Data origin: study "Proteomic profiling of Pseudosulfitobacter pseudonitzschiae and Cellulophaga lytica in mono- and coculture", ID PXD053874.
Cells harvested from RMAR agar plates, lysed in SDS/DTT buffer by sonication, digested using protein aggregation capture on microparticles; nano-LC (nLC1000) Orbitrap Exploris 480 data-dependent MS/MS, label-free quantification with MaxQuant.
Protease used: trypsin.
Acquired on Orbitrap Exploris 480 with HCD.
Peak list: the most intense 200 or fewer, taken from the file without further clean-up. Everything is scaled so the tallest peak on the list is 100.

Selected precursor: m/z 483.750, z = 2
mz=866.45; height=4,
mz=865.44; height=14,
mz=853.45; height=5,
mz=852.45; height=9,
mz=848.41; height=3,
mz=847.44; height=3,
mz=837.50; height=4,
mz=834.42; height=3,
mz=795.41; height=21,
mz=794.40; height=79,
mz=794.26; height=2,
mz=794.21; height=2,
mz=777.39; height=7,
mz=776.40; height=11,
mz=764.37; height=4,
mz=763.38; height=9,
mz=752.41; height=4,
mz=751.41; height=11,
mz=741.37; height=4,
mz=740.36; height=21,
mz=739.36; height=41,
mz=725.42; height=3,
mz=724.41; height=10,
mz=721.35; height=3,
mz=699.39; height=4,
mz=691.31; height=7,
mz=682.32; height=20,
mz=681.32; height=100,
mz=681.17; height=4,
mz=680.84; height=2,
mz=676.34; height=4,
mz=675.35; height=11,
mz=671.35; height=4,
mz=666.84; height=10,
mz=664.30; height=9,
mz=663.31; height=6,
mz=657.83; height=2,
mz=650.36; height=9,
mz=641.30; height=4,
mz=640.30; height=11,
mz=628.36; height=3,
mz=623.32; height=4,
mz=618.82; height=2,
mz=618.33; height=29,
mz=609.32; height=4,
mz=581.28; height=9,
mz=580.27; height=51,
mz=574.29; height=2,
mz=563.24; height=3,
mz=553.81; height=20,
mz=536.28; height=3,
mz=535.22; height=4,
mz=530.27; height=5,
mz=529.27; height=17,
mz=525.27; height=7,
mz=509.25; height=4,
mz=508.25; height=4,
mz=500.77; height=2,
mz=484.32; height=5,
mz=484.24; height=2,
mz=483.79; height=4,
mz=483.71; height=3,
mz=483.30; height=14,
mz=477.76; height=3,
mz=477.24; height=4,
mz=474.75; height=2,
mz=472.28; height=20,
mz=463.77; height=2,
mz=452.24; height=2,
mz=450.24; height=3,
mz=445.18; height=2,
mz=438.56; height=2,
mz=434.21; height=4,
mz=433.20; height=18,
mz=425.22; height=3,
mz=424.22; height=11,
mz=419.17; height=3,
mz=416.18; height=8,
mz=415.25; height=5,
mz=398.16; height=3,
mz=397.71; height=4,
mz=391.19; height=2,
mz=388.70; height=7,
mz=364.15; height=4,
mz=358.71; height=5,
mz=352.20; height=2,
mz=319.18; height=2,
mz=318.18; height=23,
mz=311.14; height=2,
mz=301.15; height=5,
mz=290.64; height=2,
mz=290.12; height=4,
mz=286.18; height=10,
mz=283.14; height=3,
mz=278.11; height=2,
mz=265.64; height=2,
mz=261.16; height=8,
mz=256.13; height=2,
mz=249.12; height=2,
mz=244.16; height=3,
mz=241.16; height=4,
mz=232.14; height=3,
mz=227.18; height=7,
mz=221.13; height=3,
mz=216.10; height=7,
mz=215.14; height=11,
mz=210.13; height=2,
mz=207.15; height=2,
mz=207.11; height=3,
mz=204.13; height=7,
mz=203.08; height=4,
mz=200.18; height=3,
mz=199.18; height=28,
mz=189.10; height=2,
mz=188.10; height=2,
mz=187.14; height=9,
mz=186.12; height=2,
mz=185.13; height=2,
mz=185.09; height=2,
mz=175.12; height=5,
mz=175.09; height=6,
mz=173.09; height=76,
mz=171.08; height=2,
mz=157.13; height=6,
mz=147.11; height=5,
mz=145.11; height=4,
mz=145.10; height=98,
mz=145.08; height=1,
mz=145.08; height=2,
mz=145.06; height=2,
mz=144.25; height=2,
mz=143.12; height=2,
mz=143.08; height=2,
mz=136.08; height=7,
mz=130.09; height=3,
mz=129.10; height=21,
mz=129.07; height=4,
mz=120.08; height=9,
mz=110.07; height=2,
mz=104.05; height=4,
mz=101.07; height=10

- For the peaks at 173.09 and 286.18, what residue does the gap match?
  Subtraction gives 113.09, which matches the residue mass of leucine or isoleucine (L/I) (113.08).

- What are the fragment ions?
    120.08 imm(F)
  129.10 y1-H2O
  130.09 y1-NH3
  145.10 a2
  147.11 y1
  157.13 int AL-CO
  173.09 b2
  185.13 int AL
  186.12 y2-H2O
  187.14 int LT-CO
  204.13 y2
  215.14 int LT
  221.13 int TF-CO
  249.12 int TF
  286.18 b3
  290.64 y5++
  301.15 y3-NH3
  318.18 y3
  319.18 y3 M+1
  364.15 int TFD
  388.70 y7-H2O++
  397.71 y7++
  416.18 y4-NH3
  424.22 y8-H2O++
  433.20 y4
  434.21 y4 M+1
  477.24 int LTFD
  563.24 y5-NH3
  580.27 y5
  581.28 y5 M+1
  663.31 y6-H2O
  664.30 y6-NH3
  681.32 y6
  682.32 y6 M+1
  776.40 y7-H2O
  794.40 y7
  795.41 y7 M+1
  848.41 y8-NH3
  865.44 y8
  866.45 y8 M+1

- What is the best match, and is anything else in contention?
  1. TALTFDNGK 0.99
Likely interfering peptide: IIVDTYGGK (2+, m/z 483.27): b2 227.18, y3 261.16, y5 525.27, y6 640.30, y7 739.36, y8 852.45